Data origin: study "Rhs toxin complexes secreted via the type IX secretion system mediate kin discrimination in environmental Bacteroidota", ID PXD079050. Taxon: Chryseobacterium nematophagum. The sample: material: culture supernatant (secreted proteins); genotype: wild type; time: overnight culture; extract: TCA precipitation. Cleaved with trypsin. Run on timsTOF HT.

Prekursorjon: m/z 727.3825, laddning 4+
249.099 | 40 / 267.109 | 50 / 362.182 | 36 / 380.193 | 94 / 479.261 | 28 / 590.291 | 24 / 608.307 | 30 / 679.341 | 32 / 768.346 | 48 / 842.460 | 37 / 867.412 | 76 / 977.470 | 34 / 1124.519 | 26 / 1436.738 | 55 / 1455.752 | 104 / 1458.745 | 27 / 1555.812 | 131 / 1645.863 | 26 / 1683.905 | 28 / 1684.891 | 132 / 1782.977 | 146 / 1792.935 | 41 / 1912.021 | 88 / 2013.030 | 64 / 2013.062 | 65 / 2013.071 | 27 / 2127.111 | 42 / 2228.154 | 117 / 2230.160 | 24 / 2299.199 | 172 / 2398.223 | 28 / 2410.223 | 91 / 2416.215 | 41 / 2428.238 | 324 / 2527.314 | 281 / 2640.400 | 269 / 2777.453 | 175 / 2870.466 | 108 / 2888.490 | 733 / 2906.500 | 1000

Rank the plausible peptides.
  EHLVEATNTEVKVYRVGDEFVVSSAK 0.99

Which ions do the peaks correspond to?
1555.812 is y_14, 1683.905 is y_15, 842.460 is y_15(2+), 1782.977 is y_16, 1912.021 is y_17, 2013.062 is y_18, 2127.111 is y_19, 2228.154 is y_20, 2299.199 is y_21, 2428.238 is y_22, 2527.314 is y_23, 2640.400 is y_24, 2777.453 is y_25, 267.109 is b_2, 380.193 is b_3, 479.261 is b_4, 608.307 is b_5, 679.341 is b_6, 1124.519 is b_10, 2416.215 is b_21, 2410.223 is y_22-H2O, 249.099 is b_2-H2O, 362.182 is b_3-H2O, 590.291 is b_5-H2O, 977.470 is b_9-H2O, 2398.223 is b_21-H2O, 2906.500 is precursor